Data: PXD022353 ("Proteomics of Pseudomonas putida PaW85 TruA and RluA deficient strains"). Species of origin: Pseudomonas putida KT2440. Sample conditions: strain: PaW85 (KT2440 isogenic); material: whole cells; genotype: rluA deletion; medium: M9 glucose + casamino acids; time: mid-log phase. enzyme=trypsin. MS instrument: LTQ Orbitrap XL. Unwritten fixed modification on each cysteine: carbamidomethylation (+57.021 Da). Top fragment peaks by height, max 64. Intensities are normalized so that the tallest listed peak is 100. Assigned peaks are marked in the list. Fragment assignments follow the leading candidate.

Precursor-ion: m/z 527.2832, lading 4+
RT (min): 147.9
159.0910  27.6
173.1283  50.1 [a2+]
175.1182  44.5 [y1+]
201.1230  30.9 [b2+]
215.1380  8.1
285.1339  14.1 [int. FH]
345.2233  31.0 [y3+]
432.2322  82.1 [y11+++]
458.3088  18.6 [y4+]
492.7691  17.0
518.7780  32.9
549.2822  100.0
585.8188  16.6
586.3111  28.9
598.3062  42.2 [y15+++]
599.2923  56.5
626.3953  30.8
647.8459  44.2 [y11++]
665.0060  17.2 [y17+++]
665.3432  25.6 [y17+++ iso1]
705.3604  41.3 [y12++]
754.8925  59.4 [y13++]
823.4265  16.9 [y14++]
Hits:
* LSLFHVDERLEGDHLVAR (confidence 99%)
Modified residues: none
Chemical formula: C93H148N28O28
Error: +0.9 ppm
Explained intensity: 62%
Bond coverage: 10 of 17
Species: Pseudomonas putida
Measured neutral mass: 2105.104 Da